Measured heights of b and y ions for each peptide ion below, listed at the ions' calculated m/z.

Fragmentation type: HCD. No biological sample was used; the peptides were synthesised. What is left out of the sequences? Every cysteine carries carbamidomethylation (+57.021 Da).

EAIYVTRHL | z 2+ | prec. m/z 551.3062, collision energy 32
<pre>
> 132.10|1 <y1+>
> 201.09|39 <b2+>
> 269.16|7 <y2+>
> 313.19|2 <y5++>
> 314.17|14 <b3+>
> 394.72|15 <y6++>
> 425.26|5 <y3+>
> 451.27|12 <y7++>
> 477.23|3 <b4+>
> 485.76|5 <b8++>
> 486.78|3 <y8++>
> 526.31|39 <y4+>
> 625.38|56 <y5+>
> 788.44|100 <y6+>
> 833.45|4 <b7+>
> 901.53|18 <y7+>
> 970.51|2 <b8+>
> 972.56|3 <y8+>
</pre>

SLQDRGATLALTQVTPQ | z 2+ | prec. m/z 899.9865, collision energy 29
<pre>
> 147.08|9 <y1+>
> 201.12|2 <b2+>
> 244.13|100 <y2+>
> 329.18|3 <b3+>
> 345.18|19 <y3+>
> 471.75|1 <b9++>
> 507.27|6 <b10++>
> 563.81|4 <b11++>
> 614.34|5 <b12++>
> 678.37|2 <b13++>
> 727.90|3 <b14++>
> 728.37|3 <b7+>
> 778.43|5 <b15++>
> 829.42|2 <b8+>
> 942.50|5 <b9+>
> 1013.54|7 <b10+>
> 1126.62|8 <b11+>
> 1227.67|5 <b12+>
> 1355.73|5 <b13+>
> 1454.80|9 <b14+>
> 1555.84|28 <b15+>
</pre>

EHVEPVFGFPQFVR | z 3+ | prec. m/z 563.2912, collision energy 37
<pre>
> 175.12|13 <y1+>
> 267.11|23 <b2+>
> 274.19|4 <y2+>
> 296.64|1 <b5++>
> 323.69|34 <y5++>
> 366.18|26 <b3+>
> 397.22|1 <y6++>
> 421.26|18 <y3+>
> 495.22|31 <b4+>
> 549.31|22 <y4+>
> 592.27|11 <b5+>
> 646.37|100 <y5+>
> 691.34|21 <b6+>
> 793.44|5 <y6+>
> 838.41|1 <b7+>
> 850.46|19 <y7+>
> 895.43|11 <b8+>
> 997.53|8 <y8+>
</pre>

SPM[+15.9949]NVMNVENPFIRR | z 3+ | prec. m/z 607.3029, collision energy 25
<pre>
> 185.09|12 <b2+>
> 401.74|20 <y6++>
> 446.17|4 <b4+>
> 545.24|12 <b5+>
> 572.81|20 <y9++>
> 638.33|100 <y10++>
> 687.87|36 <y11++>
> 744.89|80 <y12++>
> 818.41|56 <y13++>
</pre>

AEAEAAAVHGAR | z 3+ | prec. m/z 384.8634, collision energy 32
<pre>
> 175.12|11 <y1+>
> 201.09|100 <b2+>
> 220.62|31 <y4++>
> 246.16|3 <y2+>
> 270.16|13 <y5++>
> 272.12|31 <b3+>
> 303.18|37 <y3+>
> 305.67|18 <y6++>
> 341.19|22 <y7++>
> 376.71|20 <y8++>
> 440.24|67 <y4+>
> 441.23|18 <y9++>
> 476.75|3 <y10++>
> 539.30|34 <y5+>
> 610.34|40 <y6+>
> 681.38|31 <y7+>
> 752.42|34 <y8+>
> 881.46|3 <y9+>
</pre>

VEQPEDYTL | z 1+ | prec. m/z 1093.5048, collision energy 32
<pre>
> 229.12|21 <b2+>
> 233.15|15 <y2+>
> 357.18|43 <b3+>
> 396.21|3 <y3+>
> 583.27|5 <b5+>
> 698.30|8 <b6+>
> 737.34|100 <y6+>
> 861.36|12 <b7+>
> 865.39|7 <y7+>
> 962.41|4 <b8+>
</pre>